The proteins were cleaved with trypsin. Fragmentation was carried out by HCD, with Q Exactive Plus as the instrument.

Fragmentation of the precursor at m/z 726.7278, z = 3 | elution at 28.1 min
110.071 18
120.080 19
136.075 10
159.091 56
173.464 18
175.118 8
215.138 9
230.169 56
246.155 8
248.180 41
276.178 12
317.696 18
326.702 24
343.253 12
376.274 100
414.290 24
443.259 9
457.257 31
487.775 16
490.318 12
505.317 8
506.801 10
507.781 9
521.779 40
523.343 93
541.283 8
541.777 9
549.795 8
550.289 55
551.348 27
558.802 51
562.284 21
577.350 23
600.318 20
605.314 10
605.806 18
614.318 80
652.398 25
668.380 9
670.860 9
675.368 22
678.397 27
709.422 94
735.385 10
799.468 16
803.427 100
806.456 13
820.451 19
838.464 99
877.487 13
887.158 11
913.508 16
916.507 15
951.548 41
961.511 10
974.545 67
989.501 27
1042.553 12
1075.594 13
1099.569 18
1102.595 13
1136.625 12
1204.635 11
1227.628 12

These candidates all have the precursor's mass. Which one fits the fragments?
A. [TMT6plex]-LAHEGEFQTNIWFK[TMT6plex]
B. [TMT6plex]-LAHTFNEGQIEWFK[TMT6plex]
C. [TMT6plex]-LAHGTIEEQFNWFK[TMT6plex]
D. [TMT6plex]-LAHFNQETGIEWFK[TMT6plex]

Option B. The matched b and y ions number 8 for A, 23 for B, 12 for C and 13 for D.

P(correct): 0.99
Assignments:
mz,ion
376.274,y1
838.464,y4
709.422,y3
523.343,y2
614.318,b9++
230.169,intact tag
159.091,W immonium
550.289,b8++
951.548,y5
521.779,b7++
457.257,b6++
551.348,b3
652.398,b4
326.702,b4++
414.290,b2
120.080,F immonium
820.451,y4-H2O
605.806,b9-NH3++
1099.569,b8
317.696,b4-H2O++
110.071,H immonium
799.468,b5
913.508,b6
1042.553,b7
1136.625,y7
276.178,b3++
343.253,b1
1227.628,b9
605.314,b9-H2O++
735.385,b11++
670.860,b10++
541.777,b8-NH3++
541.283,b8-H2O++
Probable second peptide in the scan: [TMT6plex]-C[Carbamidomethyl]TALQWLTPAQTSNK[TMT6plex]/3 at m/z 726.40, with y2 490.318, b3 562.284, y3 577.350, b4 675.368, y4 678.397, b5 803.427, y5 806.456, y6 877.487, y7 974.545, b6 989.501, y8 1075.594, b7 1102.595